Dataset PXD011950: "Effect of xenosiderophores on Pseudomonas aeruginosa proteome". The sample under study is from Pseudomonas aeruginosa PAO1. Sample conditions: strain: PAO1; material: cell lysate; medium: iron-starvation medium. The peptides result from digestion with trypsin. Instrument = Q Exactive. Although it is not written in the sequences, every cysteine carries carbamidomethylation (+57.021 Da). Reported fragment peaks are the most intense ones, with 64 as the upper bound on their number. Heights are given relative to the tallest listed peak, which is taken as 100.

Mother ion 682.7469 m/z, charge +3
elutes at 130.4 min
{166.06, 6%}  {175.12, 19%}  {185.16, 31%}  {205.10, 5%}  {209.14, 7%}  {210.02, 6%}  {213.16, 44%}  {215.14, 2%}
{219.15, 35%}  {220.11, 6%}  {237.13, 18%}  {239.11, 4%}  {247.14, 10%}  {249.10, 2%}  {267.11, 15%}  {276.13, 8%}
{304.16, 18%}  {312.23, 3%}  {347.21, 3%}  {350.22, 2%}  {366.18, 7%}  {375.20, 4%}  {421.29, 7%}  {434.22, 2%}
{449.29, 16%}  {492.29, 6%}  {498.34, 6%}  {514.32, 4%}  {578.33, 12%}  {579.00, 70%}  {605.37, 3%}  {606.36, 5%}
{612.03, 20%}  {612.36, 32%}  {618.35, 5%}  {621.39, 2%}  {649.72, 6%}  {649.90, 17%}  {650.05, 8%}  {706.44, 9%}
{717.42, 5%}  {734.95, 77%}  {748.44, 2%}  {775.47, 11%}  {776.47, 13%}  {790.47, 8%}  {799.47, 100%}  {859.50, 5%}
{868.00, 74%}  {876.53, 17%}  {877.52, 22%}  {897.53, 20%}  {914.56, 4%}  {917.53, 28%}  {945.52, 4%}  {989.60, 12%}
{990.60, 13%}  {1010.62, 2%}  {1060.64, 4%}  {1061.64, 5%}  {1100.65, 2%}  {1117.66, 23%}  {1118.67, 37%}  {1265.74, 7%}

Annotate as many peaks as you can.
175.12 -> y1 +R, 498.34 -> y4 +PLL, 914.56 -> y7 +PYR, 514.32 -> y8(2+) +L, 621.39 -> y10(2+) +TL, 649.90 -> y11(2+) +G, 706.44 -> y12(2+) +L, 734.95 -> y13(2+) +G, 799.47 -> y14(2+) +E, 868.00 -> y15(2+) +H, 579.00 -> y15(3+), 917.53 -> y16(2+) +V, 612.03 -> y16(3+), 649.72 -> y17(3+) +L, 213.16 -> b2 +VL, 312.23 -> b3 +V, 449.29 -> b4 +H, 578.33 -> b5 +E, 748.44 -> b7 +GL, 897.53 -> y7-NH3, 1010.62 -> y8-NH3, 790.47 -> y14-H2O(2+), 606.36 -> b12-H2O(2+), 185.16 -> a2, 421.29 -> a4, 209.14 -> int VH-CO, 215.14 -> int TL, 237.13 -> int VH, 239.11 -> int HE-CO, 249.10 -> int HE-H2O, 267.11 -> int HE, 350.22 -> int LVH, 366.18 -> int VHE, 612.36 -> y16(3+) M+1

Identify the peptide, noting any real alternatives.
#1 VLVHEGLGTLLPYRPLLR [99%]